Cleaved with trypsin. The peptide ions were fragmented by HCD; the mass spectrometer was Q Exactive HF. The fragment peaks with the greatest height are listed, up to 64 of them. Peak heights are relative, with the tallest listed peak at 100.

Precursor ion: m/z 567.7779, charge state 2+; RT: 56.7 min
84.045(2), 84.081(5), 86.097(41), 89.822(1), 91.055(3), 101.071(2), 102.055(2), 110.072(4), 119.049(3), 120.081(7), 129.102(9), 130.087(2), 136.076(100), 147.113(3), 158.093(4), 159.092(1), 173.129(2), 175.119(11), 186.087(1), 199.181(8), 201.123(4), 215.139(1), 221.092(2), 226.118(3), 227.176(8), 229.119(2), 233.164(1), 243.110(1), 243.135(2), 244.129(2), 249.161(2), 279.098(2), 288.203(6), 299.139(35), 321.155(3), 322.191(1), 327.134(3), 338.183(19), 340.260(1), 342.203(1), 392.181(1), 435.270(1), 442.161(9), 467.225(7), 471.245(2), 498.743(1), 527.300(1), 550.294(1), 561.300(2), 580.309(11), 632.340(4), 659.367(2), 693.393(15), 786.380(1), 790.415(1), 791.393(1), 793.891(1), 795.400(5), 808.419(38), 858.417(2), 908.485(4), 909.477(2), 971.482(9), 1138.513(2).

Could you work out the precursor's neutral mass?
1133.541 Da. Working: subtract the proton mass 1.00728 from the m/z, then multiply by 2.

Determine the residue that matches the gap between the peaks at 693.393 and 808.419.
A residue mass of 115.027, that of aspartate (D), matches the observed gap of 115.026.

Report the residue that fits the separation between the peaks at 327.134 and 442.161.
The residue mass of aspartate (D) is 115.027, which matches the gap of 115.027.

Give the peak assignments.
175.119 is y1 | 338.183 is y2 | 467.225 is y3 | 580.309 is y4 | 693.393 is y5 | 808.419 is y6 | 971.482 is y7 | 327.134 is b2 | 442.161 is b3 | 158.093 is y1-NH3 | 321.155 is y2-NH3 | 790.415 is y6-H2O | 791.393 is y6-NH3 | 299.139 is a2 | 199.181 is internal-LL-CO | 201.123 is internal-DL-CO | 215.139 is internal-LE-CO | 227.176 is internal-LL | 229.119 is internal-DL | 243.135 is internal-LE | 279.098 is internal-YD | 342.203 is internal-DLL | 392.181 is internal-YDL | 471.245 is internal-DLLE | 84.045 is imm(E-H2O) | 86.097 is imm(L/I) | 102.055 is imm(E) | 136.076 is imm(Y)

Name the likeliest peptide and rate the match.
YYDLLEYR (99%)

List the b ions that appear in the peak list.
b2 and b3.

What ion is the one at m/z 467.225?
The peak at m/z 467.225 is y3: the last 3 residues (EYR), charge 1+.